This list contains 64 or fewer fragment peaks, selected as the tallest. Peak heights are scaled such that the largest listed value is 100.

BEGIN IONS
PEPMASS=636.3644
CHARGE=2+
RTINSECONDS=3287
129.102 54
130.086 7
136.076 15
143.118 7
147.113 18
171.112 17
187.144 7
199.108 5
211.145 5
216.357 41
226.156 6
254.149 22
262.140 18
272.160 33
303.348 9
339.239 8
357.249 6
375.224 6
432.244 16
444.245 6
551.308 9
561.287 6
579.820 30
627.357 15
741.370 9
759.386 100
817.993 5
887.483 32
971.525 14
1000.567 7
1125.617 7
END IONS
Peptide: IGTLKPTQ[Deamidated]GLDK (98%)
Monoisotopic mass: 1270.7133 Da | Mass error: +0.8 ppm | Bond coverage: 10 of 11 | Precursor neutral mass: 1270.714 Da
Assigned peaks: 147.11 y(1), 262.14 y(2), 375.22 y(3), 432.24 y(4), 561.29 y(5), 759.39 y(7), 887.48 y(8), 444.25 y(8)^2, 1000.57 y(9), 551.31 y(10)^2, 579.82 y(11)^2, 171.11 b(2), 272.16 b(3), 1125.62 b(11), 129.10 y(1)-H2O, 130.09 y(1)-NH3, 741.37 y(7)-H2O, 254.15 b(3)-H2O, 143.12 a(2), 627.36 p-H2O^2, 199.11 PT internal, 226.16 KP internal, 339.24 LKP internal

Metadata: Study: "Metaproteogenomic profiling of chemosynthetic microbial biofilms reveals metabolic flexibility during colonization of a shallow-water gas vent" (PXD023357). Recorded for this sample: organism: microbial mat metagenome (Epsilon- and Gammaproteobacteria); material: filamentous microbial biofilm; setting: shallow-water marine gas vent, about 3 m depth; extract: total protein, Laemmli buffer and urea, in-gel trypsin digest; method: label-free nanoLC-MS/MS, C18, Q Exactive HF, data-dependent acquisition. Proteins were proteolysed with trypsin.